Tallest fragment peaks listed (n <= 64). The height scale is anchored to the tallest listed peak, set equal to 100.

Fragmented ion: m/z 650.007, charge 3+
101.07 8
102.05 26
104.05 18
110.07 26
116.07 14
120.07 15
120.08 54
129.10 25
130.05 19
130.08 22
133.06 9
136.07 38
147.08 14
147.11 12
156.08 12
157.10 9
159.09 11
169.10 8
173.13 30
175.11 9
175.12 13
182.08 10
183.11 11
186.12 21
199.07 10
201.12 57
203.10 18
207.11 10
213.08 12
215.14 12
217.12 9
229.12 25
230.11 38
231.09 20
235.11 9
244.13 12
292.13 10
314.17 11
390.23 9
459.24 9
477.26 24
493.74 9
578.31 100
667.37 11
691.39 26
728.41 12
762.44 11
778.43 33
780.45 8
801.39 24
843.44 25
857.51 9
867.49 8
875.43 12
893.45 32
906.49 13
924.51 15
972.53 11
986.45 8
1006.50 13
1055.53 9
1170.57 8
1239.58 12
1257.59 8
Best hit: TTLLHTLSGMDSITSGSVK, confident
Modified residues: none
Chemical formula: C82H142N22O30S
Calculated mass: 1946.9983 Da
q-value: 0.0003
Protein match: ABC transporter ATP-binding protein (GXM18_24935, A0ABX6JEK1)
Neutral mass: 1946.999 Da
Matched peaks: {"104.05": "imm M", "110.07": "imm H", "129.10": "y1-H2O", "130.08": "y1-NH3", "147.11": "y1", "175.11": "a2", "203.10": "b2", "244.13": "int. GSV", "390.23": "y4", "459.24": "y5-H2O", "477.26": "y5", "578.31": "y6", "667.37": "b6", "691.39": "y7", "762.44": "b7-H2O", "778.43": "y8", "780.45": "b7", "867.49": "b8", "875.43": "y9-H2O", "893.45": "y9", "906.49": "b9-H2O", "924.51": "b9", "1006.50": "y10-H2O", "1055.53": "b10", "1170.57": "b11", "1239.58": "b12-H2O", "1257.59": "b12"}

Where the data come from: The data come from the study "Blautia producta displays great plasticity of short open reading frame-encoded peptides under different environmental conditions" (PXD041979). Source species: Blautia producta ATCC 27340 = DSM 2950. These conditions combined YCFA or BHI medium, different pH values and supplements (yeast extract, short-chain fatty acids or LPS). Full proteomes and low-molecular-weight fractions (after acidic or basic depletion of large proteins) were analysed by bottom-up proteomics, and two conditions were also analysed by top-down proteomics. Conditions of this sample: strain: DSM 2950; genome: CP039126; material: cells; time: exponential phase; medium: YCFA; extract: low-molecular-weight fraction, basic depletion (ACN/TEAB). Digest: trypsin. Acquired with HCD fragmentation.